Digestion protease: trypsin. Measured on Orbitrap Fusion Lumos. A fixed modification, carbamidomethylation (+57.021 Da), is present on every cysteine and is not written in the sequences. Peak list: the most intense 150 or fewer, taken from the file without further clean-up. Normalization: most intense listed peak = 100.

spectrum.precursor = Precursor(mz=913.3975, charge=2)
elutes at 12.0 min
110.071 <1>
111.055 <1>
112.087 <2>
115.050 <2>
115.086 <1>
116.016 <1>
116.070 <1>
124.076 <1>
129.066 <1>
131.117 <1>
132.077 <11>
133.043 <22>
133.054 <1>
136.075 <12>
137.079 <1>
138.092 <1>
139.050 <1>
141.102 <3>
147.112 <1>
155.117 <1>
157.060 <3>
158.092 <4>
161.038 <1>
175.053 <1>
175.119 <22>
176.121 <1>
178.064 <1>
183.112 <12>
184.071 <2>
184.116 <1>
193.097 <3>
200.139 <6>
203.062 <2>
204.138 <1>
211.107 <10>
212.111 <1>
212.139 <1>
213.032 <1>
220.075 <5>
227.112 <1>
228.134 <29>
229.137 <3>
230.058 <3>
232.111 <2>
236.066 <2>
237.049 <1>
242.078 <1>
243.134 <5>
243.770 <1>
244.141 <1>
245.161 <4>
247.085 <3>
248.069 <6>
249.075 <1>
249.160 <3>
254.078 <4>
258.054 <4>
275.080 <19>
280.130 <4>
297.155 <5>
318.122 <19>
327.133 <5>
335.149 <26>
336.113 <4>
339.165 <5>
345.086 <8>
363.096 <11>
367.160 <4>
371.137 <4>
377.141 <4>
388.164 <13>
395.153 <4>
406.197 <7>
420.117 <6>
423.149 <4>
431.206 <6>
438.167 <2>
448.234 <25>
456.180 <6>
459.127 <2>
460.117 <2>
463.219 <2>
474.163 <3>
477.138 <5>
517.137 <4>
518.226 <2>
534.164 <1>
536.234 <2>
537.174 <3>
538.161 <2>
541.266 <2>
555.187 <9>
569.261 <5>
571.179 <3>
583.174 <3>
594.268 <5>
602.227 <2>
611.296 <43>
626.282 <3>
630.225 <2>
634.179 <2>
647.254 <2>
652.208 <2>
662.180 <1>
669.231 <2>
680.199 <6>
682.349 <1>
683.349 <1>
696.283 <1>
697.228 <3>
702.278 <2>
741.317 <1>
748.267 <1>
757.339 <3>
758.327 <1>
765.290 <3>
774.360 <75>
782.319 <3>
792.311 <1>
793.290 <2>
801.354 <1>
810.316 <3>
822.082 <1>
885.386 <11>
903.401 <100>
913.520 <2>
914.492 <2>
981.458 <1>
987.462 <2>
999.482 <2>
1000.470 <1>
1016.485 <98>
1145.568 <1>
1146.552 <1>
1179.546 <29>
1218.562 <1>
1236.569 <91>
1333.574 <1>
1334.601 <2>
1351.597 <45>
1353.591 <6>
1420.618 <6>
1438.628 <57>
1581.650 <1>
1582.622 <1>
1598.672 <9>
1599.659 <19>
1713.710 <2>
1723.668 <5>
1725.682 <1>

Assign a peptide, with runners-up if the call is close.
- INCSDGYIEYYICR (almost certain, 99%)

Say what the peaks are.
903.40 [y6], 1016.49 [y7], 1236.57 [y9], 774.36 [y5], 1438.63 [y11], 1351.60 [y10], 611.30 [y4], 228.13 [b2], 1179.55 [y8], 335.15 [y2], 448.23 [y3], 133.04 [immonium C(cam)], 175.12 [y1], 275.08 [internal NC], 318.12 [y2-NH3], 388.16 [b3], 136.08 [immonium Y], 885.39 [y6-H2O], 363.10 [internal CSD], 211.11 [b2-NH3], 1598.67 [y12], 345.09 [internal CSD-H2O], 406.20 [internal YIE], 431.21 [y3-NH3], 420.12 [internal CSDG], 1420.62 [y11-H2O], 200.14 [a2], 248.07 [internal CS], 243.13 [internal IE], 477.14 [internal NCSD], 220.08 [internal CS-CO], 569.26 [internal YIEY], 594.27 [y4-NH3], 327.13 [internal YY], 423.15 [internal SDGY], 371.14 [b3-NH3], 158.09 [y1-NH3], 247.09 [internal NC-CO], 230.06 [internal CS-H2O], 229.14 [b2 13C], 757.34 [y5-NH3], 112.09 [immonium R-NH3], 463.22 [internal GYIE], 212.11 [b2-NH3 13C], 176.12 [y1 13C], 1218.56 [y9-H2O], 137.08 [immonium Y 13C]

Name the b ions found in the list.
b2 and b3.

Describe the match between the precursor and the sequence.
From the calculated m/z, 913.3978, an error of -0.4 ppm follows.